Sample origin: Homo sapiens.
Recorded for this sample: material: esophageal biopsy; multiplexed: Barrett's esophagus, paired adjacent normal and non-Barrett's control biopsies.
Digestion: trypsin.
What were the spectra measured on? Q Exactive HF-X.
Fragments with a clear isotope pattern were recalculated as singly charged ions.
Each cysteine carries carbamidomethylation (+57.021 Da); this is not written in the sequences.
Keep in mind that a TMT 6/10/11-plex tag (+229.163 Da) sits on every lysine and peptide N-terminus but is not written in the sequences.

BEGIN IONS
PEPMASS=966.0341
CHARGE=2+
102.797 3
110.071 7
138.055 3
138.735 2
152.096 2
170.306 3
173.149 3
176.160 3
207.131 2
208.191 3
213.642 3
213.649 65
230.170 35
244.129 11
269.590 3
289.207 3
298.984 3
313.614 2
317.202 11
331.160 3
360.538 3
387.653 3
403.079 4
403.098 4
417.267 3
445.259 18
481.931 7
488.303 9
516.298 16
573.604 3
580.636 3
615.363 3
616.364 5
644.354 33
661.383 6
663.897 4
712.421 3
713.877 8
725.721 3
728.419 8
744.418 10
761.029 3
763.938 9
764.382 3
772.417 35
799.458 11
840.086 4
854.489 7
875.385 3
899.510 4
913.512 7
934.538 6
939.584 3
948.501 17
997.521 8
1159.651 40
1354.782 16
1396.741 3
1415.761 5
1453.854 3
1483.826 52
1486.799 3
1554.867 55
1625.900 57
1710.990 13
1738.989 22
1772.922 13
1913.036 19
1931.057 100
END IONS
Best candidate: SQAQQPQKEAALSS
Probability: 0.99
PTMs: only the fixed ones | Chemical formula: C76[13C]8H141N21[15N]2O28 | Monoisotopic mass: 1930.0525 Da | Intensity explained: 68% | Cleavages seen: 12 of 13 | Protein match: Protein LSM12 (LSM12, Q3MHD2) | Position in protein: 182-195 | Taxon: Homo sapiens | Measured neutral mass: 1930.054 Da | Order not fixed by the main ion series: P6-Q7
Peak labels:
| m/z | ion |
|---|---|
| 934.54 | y7 |
| 1159.65 | y9 +PQ |
| 1415.76 | y11 +QQ |
| 1486.80 | y12 +A |
| 317.20 | b1 +S |
| 445.26 | b2 +Q |
| 516.30 | b3 +A |
| 644.35 | b4 +Q |
| 772.42 | b5 +Q |
| 997.52 | b7 +PQ |
| 1354.78 | b8 +K |
| 1483.83 | b9 +E |
| 1554.87 | b10 +A |
| 1625.90 | b11 +A |
| 1738.99 | b12 +L |
| 913.51 | b13++ +S |
| 289.21 | a1 |
| 417.27 | a2 |
| 488.30 | a3 |
| 616.36 | a4 |
| 744.42 | a5 |
| 1710.99 | a12 |
| 1931.06 | precursor |
| 615.36 | internal-QKE |
| 712.42 | internal-PQKE |
| 854.49 | internal-PQKEAA |
| 230.17 | tag ion |